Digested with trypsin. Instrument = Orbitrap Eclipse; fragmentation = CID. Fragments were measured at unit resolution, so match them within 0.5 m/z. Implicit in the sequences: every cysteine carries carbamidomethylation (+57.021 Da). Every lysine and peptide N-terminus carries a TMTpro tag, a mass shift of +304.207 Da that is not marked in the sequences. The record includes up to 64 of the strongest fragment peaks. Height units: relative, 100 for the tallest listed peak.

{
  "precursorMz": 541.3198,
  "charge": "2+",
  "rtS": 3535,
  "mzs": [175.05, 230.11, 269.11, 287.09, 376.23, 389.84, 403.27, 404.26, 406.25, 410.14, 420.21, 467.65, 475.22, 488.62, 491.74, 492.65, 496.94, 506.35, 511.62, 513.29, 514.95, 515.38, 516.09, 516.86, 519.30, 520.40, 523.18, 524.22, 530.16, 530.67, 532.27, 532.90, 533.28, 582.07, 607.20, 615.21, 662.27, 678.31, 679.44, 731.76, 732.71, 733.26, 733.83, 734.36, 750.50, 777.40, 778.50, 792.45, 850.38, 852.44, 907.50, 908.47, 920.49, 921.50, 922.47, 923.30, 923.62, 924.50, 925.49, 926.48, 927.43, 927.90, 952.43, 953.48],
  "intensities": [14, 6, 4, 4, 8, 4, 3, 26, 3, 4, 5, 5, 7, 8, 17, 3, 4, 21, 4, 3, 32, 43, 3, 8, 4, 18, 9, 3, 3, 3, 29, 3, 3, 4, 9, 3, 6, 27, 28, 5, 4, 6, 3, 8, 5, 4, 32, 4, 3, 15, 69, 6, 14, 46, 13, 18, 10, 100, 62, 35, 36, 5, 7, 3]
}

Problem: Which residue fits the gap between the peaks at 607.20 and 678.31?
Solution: Gap of 71.11 observed, consistent with residue mass 71.04 for alanine (A).

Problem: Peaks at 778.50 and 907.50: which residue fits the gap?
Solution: Gap: 129.00 | Match: glutamate (E) | Residue mass: 129.04

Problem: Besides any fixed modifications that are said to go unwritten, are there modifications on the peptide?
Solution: Modifications to report: none.

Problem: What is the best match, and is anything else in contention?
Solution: VAGFVER
Probability: 99%
Other candidates: -

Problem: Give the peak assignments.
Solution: y1 at 175.05, y2-NH3 at 287.09, a1 at 376.23, y3 at 403.27, b1 at 404.26, b2 at 475.22, y5 at 607.20, y6 at 678.31, b4 at 679.44, a5 at 750.50, b5 at 778.50, b6 at 907.50, b6 iso1 at 908.47